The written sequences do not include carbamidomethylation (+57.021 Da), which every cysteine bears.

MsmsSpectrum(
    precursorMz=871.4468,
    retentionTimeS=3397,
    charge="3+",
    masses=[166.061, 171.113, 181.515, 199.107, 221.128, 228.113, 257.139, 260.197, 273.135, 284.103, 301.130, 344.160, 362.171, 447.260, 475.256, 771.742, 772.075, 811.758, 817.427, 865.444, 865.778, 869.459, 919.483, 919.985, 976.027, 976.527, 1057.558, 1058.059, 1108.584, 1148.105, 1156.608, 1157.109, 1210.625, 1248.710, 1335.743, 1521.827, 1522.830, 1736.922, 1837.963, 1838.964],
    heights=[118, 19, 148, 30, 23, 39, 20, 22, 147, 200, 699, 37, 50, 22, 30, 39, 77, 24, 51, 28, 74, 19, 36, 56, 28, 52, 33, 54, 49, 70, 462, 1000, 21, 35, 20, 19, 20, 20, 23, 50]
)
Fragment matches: 260.197 is y2 +IK, 1248.710 is y11, 1335.743 is y12 +S, 1521.827 is y13 +W, 1736.922 is y16 +GGT, 1837.963 is y17 +T, 919.483 is y17²⁺, 976.027 is y18²⁺ +L, 1057.558 is y19²⁺ +Y, 1156.608 is y21²⁺ +PT, 301.130 is b2 +YH, 1148.105 is y21-NH3²⁺, 273.135 is a2, 865.444 is prec-H2O³⁺, 865.778 is prec-NH3³⁺, 171.113 is internal PT-CO, 199.107 is internal PT, 344.160 is internal PTY-H2O, 362.171 is internal PTY, 475.256 is internal PTYL, 919.985 is y17²⁺ 13C, 976.527 is y18²⁺ 13C, 1058.059 is y19²⁺ 13C, 1157.109 is y21²⁺ 13C, 1522.830 is y13 13C, 1838.964 is y17 13C
Rank 1: YHPTYLTGGTWSPSRPGVFFTIK
Conf.: high, 90%
Not ruled out: none close
Precursor mass error: -1.4 ppm
Explained intensity: 79%
Bond coverage: 9 of 22
Measured neutral mass: 2611.319 Da

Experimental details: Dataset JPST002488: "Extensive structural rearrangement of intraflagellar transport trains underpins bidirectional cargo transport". organism=Chlamydomonas reinhardtii. The study determines the structure of retrograde intraflagellar transport trains in Chlamydomonas cilia using cryo-electron tomography and in situ cross-linking mass spectrometry. Cilia from a temperature-sensitive dynein-2 mutant, shifted to the restrictive temperature to enrich retrograde trains, were cross-linked with DSSO during deciliation. Size-exclusion fractions of the digest were analysed by LC-MS in two independent preparations. Conditions of this sample: strain: CC-4422 (dhc1b-3, mt+); genotype: dhc1b-3 temperature-sensitive dynein-2 heavy chain mutant; material: cilia; treatment: 34 °C for 10 hours, in situ DSSO cross-linking; medium: Tris-acetate-phosphate (TAP); extract: DSSO cross-linked peptides, size exclusion chromatography fraction; fraction: SEC C4. Peptides were generated by digestion with trypsin. These spectra were measured on Orbitrap Eclipse.